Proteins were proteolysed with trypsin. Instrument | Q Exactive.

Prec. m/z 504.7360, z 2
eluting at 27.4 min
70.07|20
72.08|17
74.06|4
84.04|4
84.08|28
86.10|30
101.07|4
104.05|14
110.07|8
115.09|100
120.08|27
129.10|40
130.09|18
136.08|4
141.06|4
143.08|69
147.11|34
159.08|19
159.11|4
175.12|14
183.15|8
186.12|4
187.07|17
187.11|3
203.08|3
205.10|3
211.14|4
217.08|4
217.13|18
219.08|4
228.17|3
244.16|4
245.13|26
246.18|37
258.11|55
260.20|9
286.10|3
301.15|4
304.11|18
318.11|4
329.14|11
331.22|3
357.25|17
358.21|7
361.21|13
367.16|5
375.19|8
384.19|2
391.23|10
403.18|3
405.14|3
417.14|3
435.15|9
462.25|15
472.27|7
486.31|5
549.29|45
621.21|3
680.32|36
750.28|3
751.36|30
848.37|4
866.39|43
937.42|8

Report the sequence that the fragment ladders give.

Precursor record: m/z 504.7360 | charge 2+ | neutral mass 1007.457 Da.

y ions, from the C-terminus, starting at water plus a proton (19.018):
y1 147.11: +128.09 = K
y2 246.18: +99.07 = V
y3 361.21: +115.03 = D
y4 462.25: +101.04 = T
y5 549.29: +87.04 = S
y6 680.32: +131.03 = M
y7 751.36: +71.04 = A
y8 866.39: +115.03 = D
y9 937.42: +71.03 = A
Step from the final y ion to the whole peptide (MH+): 71.04 = A

b series, N-terminal end first, starting from the mass of a proton (1.007):
b2 143.08: +142.07 = a gap consistent with A + A
b3 258.11: +115.03 = D
b4 329.14: +71.03 = A

Calculated mass 1007.459 Da; matched peptide AADAMSTDVK.

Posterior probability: 99%
Peak labels: 115.09 a2 | 143.08 b2 | 258.11 b3 | 549.29 y5 | 866.39 y8 | 129.10 y1-H2O | 246.18 y2 | 680.32 y6 | 147.11 y1 | 751.36 y7 | 84.08 imm(K-NH3) | 159.08 int AD-CO | 304.11 int STD | 130.09 y1-NH3 | 187.07 int AD | 72.08 imm(V) | 462.25 y4 | 104.05 imm(M) | 361.21 y3 | 329.14 b4 | 435.15 int MSTD | 937.42 y9 | 217.08 int TD | 219.08 int MS | 318.11 int DAM | 74.06 imm(T) | 301.15 a4 | 848.37 y8-H2O | 203.08 int AM | 286.10 int STD-H2O | 228.17 y2-H2O | 405.14 int DAMS | 403.18 int STDV